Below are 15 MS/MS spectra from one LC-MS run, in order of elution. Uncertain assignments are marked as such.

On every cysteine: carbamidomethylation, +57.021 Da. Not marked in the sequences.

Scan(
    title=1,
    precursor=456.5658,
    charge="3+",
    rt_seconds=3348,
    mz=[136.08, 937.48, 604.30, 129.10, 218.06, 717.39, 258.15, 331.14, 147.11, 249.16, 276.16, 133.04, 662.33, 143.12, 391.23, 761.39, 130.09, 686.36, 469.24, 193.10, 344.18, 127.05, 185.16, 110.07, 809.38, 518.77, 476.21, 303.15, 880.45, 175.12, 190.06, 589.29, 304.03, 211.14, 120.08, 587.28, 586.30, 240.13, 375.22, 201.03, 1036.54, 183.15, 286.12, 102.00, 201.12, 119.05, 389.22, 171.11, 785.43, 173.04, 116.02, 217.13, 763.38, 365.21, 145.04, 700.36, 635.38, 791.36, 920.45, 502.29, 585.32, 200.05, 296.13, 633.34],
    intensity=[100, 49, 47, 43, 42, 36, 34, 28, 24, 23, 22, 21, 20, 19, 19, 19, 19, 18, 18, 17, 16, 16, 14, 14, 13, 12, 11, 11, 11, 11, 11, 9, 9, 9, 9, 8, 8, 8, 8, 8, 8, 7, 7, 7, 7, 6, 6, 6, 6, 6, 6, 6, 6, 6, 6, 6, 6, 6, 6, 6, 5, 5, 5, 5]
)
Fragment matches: 129.10 is y1-H2O, 130.09 is y1-NH3, 133.04 is a1, 136.08 is immonium Y, 143.12 is internal-GI-CO, 147.11 is y1, 171.11 is internal-GI, 190.06 is a2, 200.05 is b2-H2O, 218.06 is b2, 258.15 is y2-H2O, 276.16 is y2, 303.15 is a3, 331.14 is b3, 469.24 is y8(2+), 518.77 is y9(2+), 586.30 is y5-H2O, 587.28 is y5-NH3, 604.30 is y5, 700.36 is y6-NH3, 717.39 is y6, 763.38 is b7, 880.45 is y7, 920.45 is y8-NH3, 937.48 is y8, 1036.54 is y9
Sequence: CGIVGYIGRDEK as its M+1 isotope, probable, 90%

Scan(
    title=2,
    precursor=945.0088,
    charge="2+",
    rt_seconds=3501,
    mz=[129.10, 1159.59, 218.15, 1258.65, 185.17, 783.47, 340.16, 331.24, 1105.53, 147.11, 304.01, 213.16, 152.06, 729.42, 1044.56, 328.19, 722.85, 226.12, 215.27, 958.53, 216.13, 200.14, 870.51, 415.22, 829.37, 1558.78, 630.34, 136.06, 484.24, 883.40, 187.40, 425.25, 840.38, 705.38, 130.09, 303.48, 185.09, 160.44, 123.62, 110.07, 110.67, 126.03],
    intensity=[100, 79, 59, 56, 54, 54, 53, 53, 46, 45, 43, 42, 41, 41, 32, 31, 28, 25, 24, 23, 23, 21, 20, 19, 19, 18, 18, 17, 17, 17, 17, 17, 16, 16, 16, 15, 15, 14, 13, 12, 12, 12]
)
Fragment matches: no assignments
Sequence: no reliable match
Seems to contain ions of: IVDSSKVDSSSPQNIIAK [z=2] - 147.11 is y1, 213.16 is b2, 218.15 is y2, 328.19 is b3, 331.24 is y3, 415.22 is b4, 630.34 is b6, 729.42 is b7, 783.47 is y7, 870.51 is y8, 1159.59 is y11

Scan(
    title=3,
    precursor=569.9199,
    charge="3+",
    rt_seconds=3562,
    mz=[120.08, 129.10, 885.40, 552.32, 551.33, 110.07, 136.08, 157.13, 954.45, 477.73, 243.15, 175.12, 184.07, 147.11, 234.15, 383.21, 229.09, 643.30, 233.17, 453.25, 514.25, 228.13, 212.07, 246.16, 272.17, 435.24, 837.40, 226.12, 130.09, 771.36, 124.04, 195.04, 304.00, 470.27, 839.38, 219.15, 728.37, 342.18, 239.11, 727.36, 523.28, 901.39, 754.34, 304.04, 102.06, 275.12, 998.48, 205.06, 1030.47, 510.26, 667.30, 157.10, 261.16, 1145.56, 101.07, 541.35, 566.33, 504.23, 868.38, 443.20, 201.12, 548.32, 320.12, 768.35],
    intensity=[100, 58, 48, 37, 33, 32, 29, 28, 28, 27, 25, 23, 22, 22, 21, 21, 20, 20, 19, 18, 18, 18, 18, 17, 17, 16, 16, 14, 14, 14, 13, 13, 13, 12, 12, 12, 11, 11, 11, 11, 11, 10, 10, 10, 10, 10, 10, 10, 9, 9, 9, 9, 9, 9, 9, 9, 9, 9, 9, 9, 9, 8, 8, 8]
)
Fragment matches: no assignments
Sequence: no peptide assigned

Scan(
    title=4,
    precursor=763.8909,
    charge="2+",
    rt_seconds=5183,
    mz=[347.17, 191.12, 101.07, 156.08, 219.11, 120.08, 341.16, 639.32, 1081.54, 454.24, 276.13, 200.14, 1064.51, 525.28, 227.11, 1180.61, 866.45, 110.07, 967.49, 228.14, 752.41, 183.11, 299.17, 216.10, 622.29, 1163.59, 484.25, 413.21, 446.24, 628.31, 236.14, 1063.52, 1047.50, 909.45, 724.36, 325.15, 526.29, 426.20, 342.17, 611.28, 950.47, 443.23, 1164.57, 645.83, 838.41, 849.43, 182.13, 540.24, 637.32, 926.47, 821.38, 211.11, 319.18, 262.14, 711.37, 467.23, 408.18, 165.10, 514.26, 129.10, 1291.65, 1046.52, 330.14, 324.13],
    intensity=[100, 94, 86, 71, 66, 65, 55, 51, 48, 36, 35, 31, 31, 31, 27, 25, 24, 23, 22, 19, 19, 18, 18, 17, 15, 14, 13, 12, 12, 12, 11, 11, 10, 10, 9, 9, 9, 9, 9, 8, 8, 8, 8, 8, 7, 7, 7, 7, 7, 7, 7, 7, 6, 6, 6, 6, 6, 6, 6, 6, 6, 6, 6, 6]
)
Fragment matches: no assignments
Sequence: no peptide assigned

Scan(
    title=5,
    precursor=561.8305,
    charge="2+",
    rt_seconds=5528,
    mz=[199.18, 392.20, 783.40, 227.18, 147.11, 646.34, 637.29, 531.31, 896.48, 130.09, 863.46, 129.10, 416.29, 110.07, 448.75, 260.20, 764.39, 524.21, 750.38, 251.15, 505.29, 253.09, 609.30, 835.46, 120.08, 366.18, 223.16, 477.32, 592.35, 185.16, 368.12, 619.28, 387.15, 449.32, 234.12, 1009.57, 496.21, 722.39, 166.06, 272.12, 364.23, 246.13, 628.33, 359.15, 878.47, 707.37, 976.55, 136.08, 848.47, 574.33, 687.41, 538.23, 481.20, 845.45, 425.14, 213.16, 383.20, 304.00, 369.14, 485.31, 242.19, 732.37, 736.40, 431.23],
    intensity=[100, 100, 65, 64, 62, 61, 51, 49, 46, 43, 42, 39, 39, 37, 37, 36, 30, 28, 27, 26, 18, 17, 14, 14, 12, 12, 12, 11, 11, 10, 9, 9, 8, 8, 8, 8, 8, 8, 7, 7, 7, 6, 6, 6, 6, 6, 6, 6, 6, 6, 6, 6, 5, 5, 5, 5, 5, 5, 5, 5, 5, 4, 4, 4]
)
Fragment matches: 136.08 is immonium Y, 199.18 is a2, 227.18 is b2, 383.20 is y6-H2O(2+), 392.20 is y6(2+), 448.75 is y7(2+), 505.29 is y8(2+), 783.40 is y6, 878.47 is y7-H2O, 896.48 is y7, 1009.57 is y8
Sequence: IIITKYESR, outside chance, 30%; else something unlisted, favoured, 70%

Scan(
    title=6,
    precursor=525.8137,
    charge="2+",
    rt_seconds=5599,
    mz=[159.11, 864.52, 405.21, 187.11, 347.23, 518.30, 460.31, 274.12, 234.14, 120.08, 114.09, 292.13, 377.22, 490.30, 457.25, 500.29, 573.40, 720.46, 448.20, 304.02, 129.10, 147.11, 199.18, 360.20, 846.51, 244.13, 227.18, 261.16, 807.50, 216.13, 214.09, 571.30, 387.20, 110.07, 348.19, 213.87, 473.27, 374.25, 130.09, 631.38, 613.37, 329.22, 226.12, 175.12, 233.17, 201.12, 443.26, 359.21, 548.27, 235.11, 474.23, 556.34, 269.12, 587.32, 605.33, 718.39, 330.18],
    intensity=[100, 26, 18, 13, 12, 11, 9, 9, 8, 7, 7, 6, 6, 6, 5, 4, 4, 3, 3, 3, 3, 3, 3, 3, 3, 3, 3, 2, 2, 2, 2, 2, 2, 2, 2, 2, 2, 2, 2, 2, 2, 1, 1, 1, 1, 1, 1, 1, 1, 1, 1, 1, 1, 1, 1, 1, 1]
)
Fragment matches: no assignments
Sequence: no peptide assigned

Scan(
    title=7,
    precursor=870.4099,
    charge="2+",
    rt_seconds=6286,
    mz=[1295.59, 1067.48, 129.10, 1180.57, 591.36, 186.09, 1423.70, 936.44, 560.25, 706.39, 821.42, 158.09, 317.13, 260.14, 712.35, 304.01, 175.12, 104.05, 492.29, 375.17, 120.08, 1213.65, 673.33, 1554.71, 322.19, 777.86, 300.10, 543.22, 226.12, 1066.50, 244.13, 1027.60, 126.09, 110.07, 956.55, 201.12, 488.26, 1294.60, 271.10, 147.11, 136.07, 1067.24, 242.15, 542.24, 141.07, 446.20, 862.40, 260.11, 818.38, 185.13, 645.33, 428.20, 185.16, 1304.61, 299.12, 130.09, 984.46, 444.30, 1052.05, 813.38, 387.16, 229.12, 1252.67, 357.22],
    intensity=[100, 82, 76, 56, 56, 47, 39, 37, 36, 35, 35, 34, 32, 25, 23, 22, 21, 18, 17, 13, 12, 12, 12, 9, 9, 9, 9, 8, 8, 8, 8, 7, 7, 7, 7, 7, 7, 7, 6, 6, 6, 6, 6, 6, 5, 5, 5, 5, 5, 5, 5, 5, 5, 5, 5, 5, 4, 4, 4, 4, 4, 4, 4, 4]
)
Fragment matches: no assignments
Sequence: not identified

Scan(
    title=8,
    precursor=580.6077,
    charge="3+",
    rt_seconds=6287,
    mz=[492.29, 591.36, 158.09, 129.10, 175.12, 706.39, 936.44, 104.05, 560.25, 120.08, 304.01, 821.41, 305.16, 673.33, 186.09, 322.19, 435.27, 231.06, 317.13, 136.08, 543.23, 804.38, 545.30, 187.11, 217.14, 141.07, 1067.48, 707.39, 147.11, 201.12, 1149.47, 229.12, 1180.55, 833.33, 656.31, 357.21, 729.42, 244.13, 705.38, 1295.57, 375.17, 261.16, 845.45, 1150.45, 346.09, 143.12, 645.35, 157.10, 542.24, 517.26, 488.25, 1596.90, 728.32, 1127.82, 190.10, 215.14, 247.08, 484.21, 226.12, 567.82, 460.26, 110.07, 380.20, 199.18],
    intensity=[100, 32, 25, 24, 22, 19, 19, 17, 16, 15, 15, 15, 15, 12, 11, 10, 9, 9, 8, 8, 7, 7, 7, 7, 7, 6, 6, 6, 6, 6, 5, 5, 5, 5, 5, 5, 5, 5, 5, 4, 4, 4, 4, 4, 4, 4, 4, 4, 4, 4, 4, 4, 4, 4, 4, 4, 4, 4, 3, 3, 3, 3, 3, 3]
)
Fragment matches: no assignments
Sequence: unassigned

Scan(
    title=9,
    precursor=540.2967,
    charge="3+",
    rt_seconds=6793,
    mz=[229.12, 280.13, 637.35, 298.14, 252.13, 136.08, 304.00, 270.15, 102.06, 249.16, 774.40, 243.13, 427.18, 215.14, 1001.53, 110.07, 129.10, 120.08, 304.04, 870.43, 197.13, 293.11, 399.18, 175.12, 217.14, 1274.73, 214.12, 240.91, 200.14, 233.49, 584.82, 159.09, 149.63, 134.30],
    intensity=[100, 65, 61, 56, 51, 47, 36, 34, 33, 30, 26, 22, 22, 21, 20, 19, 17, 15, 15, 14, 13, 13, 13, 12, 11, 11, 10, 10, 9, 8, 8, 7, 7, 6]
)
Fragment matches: 102.06 is immonium E, 110.07 is immonium H, 120.08 is immonium F, 136.08 is immonium Y, 175.12 is y1, 249.16 is a2, 637.35 is y5, 774.40 is y6, 1001.53 is y8
Sequence: LYELVNIHPFAFR, favoured, 80%; else something unlisted, outside chance, 20%

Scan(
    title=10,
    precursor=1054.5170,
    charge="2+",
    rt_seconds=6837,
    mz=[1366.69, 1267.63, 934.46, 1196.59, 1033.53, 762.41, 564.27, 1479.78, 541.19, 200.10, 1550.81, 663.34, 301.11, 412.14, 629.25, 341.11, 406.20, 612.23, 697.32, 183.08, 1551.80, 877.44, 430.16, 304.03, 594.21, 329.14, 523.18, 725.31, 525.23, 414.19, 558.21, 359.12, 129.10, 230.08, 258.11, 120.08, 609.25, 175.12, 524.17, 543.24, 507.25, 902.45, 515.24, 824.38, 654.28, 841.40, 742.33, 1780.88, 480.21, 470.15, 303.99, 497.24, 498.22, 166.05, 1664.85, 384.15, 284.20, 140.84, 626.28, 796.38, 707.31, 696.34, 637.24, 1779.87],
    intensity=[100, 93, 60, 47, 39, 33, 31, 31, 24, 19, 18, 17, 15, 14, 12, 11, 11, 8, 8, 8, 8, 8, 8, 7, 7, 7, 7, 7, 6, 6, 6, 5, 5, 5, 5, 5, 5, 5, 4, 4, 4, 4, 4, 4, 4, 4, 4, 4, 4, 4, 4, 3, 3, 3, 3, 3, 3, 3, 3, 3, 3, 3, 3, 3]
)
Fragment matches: no assignments
Sequence: unassigned

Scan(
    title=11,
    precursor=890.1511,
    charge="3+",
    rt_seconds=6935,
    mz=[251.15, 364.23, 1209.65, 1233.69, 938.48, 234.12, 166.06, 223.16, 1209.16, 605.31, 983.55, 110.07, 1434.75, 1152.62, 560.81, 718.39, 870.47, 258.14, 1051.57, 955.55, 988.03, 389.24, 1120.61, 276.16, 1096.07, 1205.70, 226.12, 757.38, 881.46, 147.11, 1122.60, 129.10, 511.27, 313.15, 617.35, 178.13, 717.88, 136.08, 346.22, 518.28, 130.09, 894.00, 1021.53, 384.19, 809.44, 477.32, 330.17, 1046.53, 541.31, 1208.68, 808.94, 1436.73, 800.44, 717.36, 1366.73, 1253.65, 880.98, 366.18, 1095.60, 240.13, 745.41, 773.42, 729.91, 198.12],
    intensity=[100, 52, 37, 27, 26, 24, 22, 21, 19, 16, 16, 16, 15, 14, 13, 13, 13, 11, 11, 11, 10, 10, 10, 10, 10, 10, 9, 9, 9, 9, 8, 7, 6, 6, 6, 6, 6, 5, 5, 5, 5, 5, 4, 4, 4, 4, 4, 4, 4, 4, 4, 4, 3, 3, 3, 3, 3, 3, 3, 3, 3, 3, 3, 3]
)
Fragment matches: no assignments
Sequence: not identified

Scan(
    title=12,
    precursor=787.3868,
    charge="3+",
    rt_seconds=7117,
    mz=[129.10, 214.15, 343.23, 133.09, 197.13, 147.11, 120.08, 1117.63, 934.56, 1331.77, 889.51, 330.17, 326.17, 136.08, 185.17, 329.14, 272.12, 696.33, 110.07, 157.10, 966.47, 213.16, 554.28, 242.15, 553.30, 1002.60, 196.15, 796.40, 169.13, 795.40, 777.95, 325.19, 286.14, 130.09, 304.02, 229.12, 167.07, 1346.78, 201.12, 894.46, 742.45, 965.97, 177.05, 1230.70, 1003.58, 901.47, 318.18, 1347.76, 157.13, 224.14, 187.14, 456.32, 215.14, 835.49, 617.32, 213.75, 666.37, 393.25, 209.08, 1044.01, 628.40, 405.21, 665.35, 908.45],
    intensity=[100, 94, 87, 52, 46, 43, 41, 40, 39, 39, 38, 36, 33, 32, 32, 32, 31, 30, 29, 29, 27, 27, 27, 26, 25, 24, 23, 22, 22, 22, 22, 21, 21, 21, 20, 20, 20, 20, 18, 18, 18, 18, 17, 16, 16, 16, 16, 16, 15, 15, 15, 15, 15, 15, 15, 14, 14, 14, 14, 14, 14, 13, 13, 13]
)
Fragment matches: no assignments
Sequence: no confident match

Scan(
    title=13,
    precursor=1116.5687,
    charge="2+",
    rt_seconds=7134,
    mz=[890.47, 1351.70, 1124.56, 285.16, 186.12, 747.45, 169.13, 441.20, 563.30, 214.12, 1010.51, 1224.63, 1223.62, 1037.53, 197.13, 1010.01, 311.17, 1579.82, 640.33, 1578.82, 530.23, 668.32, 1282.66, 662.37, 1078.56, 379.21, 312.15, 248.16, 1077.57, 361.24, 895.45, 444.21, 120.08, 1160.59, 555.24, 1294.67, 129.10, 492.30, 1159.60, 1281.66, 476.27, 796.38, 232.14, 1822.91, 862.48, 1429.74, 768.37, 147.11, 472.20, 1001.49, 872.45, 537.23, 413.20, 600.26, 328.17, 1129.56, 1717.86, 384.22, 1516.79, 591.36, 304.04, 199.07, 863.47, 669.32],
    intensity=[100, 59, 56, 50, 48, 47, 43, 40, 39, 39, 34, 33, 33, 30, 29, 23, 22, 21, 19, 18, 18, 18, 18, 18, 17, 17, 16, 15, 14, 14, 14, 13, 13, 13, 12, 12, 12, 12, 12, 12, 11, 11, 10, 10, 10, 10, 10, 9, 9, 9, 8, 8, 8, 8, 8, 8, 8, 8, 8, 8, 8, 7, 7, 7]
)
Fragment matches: no assignments
Sequence: unknown

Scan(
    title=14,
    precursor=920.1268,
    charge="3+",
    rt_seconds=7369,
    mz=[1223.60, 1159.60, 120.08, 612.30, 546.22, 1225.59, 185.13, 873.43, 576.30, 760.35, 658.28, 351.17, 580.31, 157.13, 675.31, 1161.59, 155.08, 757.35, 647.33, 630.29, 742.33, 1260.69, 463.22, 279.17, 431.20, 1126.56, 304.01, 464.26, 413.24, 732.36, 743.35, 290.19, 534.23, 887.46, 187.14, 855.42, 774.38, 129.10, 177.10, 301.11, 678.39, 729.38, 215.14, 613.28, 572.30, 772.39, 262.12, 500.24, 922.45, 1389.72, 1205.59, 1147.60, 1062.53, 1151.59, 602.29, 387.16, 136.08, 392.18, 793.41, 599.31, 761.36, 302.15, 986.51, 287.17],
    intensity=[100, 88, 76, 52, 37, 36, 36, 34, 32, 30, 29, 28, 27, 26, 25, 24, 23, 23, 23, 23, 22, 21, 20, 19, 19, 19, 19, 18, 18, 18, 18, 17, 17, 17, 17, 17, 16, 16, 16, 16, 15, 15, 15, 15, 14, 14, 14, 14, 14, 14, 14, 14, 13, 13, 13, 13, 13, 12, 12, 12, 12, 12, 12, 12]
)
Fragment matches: no assignments
Sequence: no reliable match

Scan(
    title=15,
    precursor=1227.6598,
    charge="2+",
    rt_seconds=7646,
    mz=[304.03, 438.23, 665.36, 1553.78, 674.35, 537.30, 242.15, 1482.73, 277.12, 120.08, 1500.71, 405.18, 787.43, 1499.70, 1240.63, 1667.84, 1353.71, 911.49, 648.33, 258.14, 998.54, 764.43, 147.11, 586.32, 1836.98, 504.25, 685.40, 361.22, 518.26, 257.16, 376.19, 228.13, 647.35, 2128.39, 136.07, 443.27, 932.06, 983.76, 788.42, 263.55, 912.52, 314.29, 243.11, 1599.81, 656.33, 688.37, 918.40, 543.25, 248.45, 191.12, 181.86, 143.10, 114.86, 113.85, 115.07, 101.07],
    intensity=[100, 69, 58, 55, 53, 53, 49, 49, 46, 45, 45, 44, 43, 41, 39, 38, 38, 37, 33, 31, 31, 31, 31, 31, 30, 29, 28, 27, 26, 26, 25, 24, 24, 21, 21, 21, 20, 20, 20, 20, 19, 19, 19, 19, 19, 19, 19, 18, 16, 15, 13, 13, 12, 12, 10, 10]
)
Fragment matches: no assignments
Sequence: unknown

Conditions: Taxonomy: Helicobacter cinaedi CCUG 18818 = ATCC BAA-847. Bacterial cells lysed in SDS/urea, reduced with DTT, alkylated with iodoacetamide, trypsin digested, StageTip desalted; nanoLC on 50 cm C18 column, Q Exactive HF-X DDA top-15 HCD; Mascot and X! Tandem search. The sample: strain: ATCC BAA-847. Digestion protease: trypsin.